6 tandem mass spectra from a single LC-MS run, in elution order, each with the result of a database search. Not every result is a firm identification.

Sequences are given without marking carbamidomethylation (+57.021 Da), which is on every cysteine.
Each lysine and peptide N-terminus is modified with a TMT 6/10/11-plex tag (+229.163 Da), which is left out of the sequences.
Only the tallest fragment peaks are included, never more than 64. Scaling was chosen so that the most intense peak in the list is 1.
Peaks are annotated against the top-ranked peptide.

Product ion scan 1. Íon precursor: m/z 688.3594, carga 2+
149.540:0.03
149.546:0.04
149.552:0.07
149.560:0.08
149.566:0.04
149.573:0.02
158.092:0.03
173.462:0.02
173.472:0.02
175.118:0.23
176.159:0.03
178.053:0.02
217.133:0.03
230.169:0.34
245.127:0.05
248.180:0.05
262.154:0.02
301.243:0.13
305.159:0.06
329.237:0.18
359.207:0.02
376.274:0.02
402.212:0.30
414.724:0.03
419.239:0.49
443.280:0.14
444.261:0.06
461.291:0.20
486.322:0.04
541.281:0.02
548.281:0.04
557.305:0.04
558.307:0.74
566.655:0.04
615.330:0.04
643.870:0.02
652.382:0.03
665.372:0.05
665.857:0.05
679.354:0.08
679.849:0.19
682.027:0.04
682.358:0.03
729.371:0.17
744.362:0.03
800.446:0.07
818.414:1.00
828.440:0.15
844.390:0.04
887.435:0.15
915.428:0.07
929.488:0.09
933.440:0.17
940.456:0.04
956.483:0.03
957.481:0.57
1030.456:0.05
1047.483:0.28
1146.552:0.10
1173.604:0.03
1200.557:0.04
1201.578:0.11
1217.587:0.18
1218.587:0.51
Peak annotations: 158.092 y1-NH3, 175.118 y1, 217.133 int. PF-CO, 230.169 cleaved tag, 245.127 int. PF, 301.243 a1, 305.159 y2-NH3, 329.237 b1, 402.212 y3-NH3, 419.239 y3, 443.280 b2, 541.281 b3-NH3, 548.281 y4, 558.307 b3, 615.330 b4, 679.354 prec-H2O(2+), 679.849 prec-NH3(2+), 729.371 b5, 744.362 y6-NH3, 800.446 a6, 818.414 y7, 828.440 b6, 915.428 y8-H2O, 929.488 a7, 933.440 y8, 940.456 b7-NH3, 957.481 b7, 1030.456 y9-NH3, 1047.483 y9
Best candidate: VNN[Deamidated]GNVEPFR - 99%
Modified residues: deamidation on N3; Precursor mass error: -3.8 ppm; Share of listed intensity explained: 72%; Bonds covered: 8 of 9; Taxon: Chaetomium thermophilum

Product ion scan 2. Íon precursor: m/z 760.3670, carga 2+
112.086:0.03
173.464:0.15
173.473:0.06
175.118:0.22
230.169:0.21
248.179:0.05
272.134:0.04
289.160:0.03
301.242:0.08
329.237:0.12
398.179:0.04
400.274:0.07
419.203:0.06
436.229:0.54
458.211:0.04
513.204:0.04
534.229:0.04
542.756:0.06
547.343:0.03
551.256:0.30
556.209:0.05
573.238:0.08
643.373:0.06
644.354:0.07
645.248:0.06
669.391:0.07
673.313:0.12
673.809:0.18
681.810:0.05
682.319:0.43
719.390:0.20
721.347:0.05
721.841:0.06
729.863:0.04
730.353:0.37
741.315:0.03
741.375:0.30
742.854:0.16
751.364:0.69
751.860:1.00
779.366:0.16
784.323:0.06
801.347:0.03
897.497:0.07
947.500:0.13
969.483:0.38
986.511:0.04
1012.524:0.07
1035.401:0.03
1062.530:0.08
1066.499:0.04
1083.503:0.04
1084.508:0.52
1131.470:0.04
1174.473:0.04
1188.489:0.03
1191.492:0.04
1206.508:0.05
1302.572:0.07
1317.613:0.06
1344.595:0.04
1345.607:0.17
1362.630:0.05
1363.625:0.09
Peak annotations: 112.086 imm. R-NH3, 175.118 y1, 230.169 cleaved tag, 272.134 y2-NH3, 289.160 y2, 301.242 a1, 329.237 b1, 400.274 b2, 419.203 y3-NH3, 436.229 y3, 534.229 y4-NH3, 547.343 b3, 551.256 y4, 719.390 b5, 751.364 prec-H2O(2+), 751.860 prec-NH3(2+), 784.323 y6-NH3, 801.347 y6, 969.483 b7, 1066.499 b8-H2O, 1084.508 b8, 1174.473 y10-NH3, 1191.492 y10, 1345.607 b10
Best candidate: VAFGDIDDFNR, carrying a sodium ion in place of a proton (+21.982 Da) at an undetermined site - 90%
Taxon: Chaetomium thermophilum

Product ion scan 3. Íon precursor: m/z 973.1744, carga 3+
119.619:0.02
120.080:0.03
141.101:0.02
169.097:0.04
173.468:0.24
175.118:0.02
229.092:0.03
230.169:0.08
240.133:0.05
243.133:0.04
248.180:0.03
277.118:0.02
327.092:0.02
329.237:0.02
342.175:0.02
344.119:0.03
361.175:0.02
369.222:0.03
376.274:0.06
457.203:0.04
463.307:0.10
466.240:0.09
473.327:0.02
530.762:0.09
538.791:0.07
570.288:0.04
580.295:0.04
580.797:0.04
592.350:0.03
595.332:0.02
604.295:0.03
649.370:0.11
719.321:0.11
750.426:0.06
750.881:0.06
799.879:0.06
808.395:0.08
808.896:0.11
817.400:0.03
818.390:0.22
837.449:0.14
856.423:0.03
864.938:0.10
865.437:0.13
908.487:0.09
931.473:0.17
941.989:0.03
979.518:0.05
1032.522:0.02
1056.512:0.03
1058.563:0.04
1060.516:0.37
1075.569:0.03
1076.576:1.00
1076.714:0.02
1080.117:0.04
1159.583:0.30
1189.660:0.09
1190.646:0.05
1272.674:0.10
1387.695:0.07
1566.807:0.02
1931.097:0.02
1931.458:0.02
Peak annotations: 141.101 int. PA-CO, 169.097 int. PA, 229.092 int. NN, 230.169 cleaved tag, 240.133 int. PAA, 243.133 int. LE, 329.237 b1, 342.175 int. NNL, 344.119 int. DNN, 376.274 y1, 457.203 int. LDNN, 463.307 y2, 538.791 y9(2+), 592.350 y3, 595.332 y10(2+), 604.295 b3, 649.370 y4, 719.321 b4, 818.390 b5, 837.449 y6, 908.487 y7, 931.473 b6, 979.518 y8, 1032.522 a7, 1058.563 y9-H2O, 1060.516 b7, 1076.576 y9, 1159.583 b8, 1189.660 y10, 1272.674 b9, 1387.695 b10
Best candidate: VCN[Deamidated]DVLEVLDNNLIPAASTGESK - 99%
Modified residues: deamidation on N3; Precursor mass error: -4.9 ppm; Share of listed intensity explained: 68%; Bonds covered: 18 of 22; Taxon: Chaetomium thermophilum

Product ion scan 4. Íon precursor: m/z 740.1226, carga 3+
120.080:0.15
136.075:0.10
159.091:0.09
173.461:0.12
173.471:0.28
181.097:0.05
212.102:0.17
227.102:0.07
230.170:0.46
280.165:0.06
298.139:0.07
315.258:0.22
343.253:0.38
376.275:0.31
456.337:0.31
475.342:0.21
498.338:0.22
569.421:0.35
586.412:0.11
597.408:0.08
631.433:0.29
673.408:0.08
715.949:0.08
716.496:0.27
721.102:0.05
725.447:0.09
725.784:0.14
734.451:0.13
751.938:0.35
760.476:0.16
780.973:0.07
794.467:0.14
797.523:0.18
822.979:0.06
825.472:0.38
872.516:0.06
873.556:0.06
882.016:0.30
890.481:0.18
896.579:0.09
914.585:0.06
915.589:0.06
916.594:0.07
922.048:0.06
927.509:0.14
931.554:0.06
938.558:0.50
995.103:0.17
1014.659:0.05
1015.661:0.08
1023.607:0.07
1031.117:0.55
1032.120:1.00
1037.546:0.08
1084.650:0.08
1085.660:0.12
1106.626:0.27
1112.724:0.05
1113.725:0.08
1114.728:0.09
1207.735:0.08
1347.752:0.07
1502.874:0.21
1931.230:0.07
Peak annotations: none made
Best candidate: unidentified

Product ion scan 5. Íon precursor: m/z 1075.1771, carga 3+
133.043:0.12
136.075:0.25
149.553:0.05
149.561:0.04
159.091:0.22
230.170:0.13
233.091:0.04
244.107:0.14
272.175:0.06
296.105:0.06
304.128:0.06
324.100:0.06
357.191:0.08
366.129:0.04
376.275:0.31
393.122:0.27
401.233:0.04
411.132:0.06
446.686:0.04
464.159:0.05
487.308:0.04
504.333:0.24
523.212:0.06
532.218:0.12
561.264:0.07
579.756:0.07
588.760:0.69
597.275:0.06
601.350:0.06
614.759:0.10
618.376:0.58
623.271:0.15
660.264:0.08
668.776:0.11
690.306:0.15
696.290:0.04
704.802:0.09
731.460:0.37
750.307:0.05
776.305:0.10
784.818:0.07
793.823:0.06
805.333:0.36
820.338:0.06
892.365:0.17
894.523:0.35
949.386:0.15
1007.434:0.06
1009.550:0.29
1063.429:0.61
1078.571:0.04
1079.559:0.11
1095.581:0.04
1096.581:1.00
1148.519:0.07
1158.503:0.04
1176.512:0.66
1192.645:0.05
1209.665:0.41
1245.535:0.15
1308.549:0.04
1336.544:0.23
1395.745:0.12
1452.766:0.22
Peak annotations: 133.043 imm. C(cam), 136.075 imm. Y, 159.091 imm. W, 230.170 cleaved tag, 244.107 int. GW, 296.105 int. CY-CO, 324.100 int. CY, 357.191 int. LGW, 366.129 int. SDY, 376.275 y1, 393.122 int. CYS-H2O, 401.233 b2, 411.132 int. CYS, 487.308 y2-NH3, 504.333 y2, 561.264 b3, 601.350 y3-NH3, 618.376 y3, 690.306 b4, 731.460 y4, 805.333 b5, 892.365 b6, 894.523 y5, 949.386 b7, 1009.550 y6, 1063.429 b8, 1078.571 y7-H2O, 1079.559 y7-NH3, 1096.581 y7, 1148.519 a9, 1158.503 b9-H2O, 1176.512 b9, 1192.645 y8-NH3, 1209.665 y8, 1308.549 a10, 1336.544 b10, 1395.745 y9, 1452.766 y10
Best candidate: GNCEDSGNLCYSALGWISDYLNQK as its M+1 isotope - 99%
Modified residues: only the fixed ones; Share of listed intensity explained: 77%; Bonds covered: 19 of 23; Taxon: Chaetomium thermophilum

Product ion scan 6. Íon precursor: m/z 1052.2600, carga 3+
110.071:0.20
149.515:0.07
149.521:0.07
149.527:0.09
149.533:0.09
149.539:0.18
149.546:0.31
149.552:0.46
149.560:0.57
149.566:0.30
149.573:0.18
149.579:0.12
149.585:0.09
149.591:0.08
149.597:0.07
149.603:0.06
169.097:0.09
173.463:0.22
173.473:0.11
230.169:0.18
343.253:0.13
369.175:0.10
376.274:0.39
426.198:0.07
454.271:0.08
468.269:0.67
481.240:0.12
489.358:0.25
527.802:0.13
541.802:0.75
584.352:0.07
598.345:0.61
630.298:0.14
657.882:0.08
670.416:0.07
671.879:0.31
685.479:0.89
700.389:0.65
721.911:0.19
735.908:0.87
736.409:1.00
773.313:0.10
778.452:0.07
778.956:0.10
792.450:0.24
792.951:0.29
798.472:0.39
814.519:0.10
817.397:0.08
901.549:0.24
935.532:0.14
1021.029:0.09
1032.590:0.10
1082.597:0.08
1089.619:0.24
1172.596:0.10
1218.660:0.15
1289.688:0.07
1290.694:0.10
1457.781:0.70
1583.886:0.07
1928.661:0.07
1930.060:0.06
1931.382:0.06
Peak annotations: 110.071 imm. H, 169.097 int. PA, 230.169 cleaved tag, 343.253 b1, 369.175 int. PAAE, 376.274 y1, 426.198 int. PAAEG, 468.269 b6(2+), 489.358 y2, 541.802 b7(2+), 598.345 b8(2+), 670.416 b4, 671.879 b9(2+), 685.479 y4, 700.389 b10(2+), 735.908 b11(2+), 736.409 b11(2+) iso1, 792.450 b12(2+), 792.951 b12(2+) iso1, 798.472 b5, 814.519 y5, 901.549 y6, 935.532 b6, 1032.590 y7, 1082.597 b7, 1089.619 y8, 1218.660 y9, 1289.688 y10, 1290.694 y10 iso1, 1457.781 y12, 1583.886 b12
Best candidate: LPVMQHFLFGALIPAAEGMSEPVLK as its M+1 isotope - 99%
Modified residues: only the fixed ones; Share of listed intensity explained: 69%; Bonds covered: 20 of 24; Taxon: Chaetomium thermophilum

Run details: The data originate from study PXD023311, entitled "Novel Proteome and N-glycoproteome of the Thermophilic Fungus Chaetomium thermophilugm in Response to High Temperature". The sample was sourced from Thermochaetoides thermophila. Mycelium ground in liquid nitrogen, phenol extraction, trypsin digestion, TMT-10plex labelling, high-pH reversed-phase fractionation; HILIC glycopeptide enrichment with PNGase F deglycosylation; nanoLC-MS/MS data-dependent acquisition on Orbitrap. The sample: strain: CGMCC 3.17990; material: mycelium; medium: CCM medium; time: 3 days growth; temperature: 30, 50 and 55 °C mixed in one TMT set; fraction: 11. Enzyme: trypsin. Recorded with HCD fragmentation (instrument: Q Exactive Plus).